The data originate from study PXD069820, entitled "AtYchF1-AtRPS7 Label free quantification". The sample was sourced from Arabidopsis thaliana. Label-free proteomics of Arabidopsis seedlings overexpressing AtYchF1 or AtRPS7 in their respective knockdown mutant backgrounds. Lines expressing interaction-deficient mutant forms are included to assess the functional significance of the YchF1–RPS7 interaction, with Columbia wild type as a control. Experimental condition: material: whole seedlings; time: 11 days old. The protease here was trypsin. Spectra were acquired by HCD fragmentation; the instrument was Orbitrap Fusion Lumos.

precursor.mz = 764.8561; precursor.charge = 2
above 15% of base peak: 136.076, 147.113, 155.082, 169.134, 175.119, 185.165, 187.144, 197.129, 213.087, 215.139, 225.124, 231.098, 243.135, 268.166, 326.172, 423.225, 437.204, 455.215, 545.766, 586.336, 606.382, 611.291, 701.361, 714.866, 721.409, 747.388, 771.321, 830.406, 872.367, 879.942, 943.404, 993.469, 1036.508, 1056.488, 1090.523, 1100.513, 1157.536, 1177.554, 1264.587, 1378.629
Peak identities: a2 215.139, y8 943.404, y7 872.367, b2 243.135, y10 1157.536, b4-H2O 455.215, y9 1056.488, y6 771.321, b2-H2O 225.124, y3 423.225, y1 147.113, y5 611.291
Candidates:
- ELETLATC[+57.0215]GMFEK (99%)
Modifications: carbamidomethylation on C8 | Chemical formula: C65H105N15O23S2 | Precursor mass error: +1.8 ppm | Intensity explained: 31% | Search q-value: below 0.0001 | Measured neutral mass: 1527.698 Da | Order taken from the database: E1-L2, G9-M10, F11-E12